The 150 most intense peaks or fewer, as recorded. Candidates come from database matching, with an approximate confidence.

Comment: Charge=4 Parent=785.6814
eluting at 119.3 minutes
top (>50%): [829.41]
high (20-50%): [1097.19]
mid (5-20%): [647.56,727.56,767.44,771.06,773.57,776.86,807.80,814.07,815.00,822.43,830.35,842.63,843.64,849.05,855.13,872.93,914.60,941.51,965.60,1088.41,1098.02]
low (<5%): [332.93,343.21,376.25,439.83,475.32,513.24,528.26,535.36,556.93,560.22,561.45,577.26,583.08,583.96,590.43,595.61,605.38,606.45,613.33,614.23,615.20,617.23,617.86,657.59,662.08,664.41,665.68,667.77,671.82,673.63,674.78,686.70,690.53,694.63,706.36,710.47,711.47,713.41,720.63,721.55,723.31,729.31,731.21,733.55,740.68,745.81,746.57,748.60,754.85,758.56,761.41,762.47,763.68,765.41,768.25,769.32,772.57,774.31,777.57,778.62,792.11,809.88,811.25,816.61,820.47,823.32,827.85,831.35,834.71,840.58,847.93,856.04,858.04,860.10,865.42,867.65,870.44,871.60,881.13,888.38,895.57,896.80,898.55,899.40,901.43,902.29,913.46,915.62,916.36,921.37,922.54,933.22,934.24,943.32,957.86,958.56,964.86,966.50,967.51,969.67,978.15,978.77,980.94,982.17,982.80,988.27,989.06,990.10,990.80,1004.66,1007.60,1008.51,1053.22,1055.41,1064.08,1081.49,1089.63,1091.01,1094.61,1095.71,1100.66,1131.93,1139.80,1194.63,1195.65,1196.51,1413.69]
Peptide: [TMT6plex]-ILAHLTGTEFMQDPDEEHLK[TMT6plex]K[TMT6plex]
Probability correct: 0.90
Mods: a TMT 6/10/11-plex tag on the N-terminus, a TMT 6/10/11-plex tag on K20 and a TMT 6/10/11-plex tag on K21; Elemental formula: C132[13C]12H230N31[15N]3O41S; Precursor error: -0.9 ppm; Explained intensity: 22%; Protein match: PDZ and LIM domain protein 7 (PDLIM7, Q9NR12); Location: 169-189; Organism: Homo sapiens; Stretches of unproven order: I1-M11, Q12-D13, P14-K20
What each peak is: y1 = 376.25; y8(2+) = 727.56; y3-NH3 = 829.41; y3-NH3 13C = 830.35; y10(2+) = 849.05

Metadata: Organism: Homo sapiens. Proteins were digested with trypsin. Precursors were fragmented using CID; instrument: Orbitrap Fusion. Fragment m/z values are accurate only to about 0.5.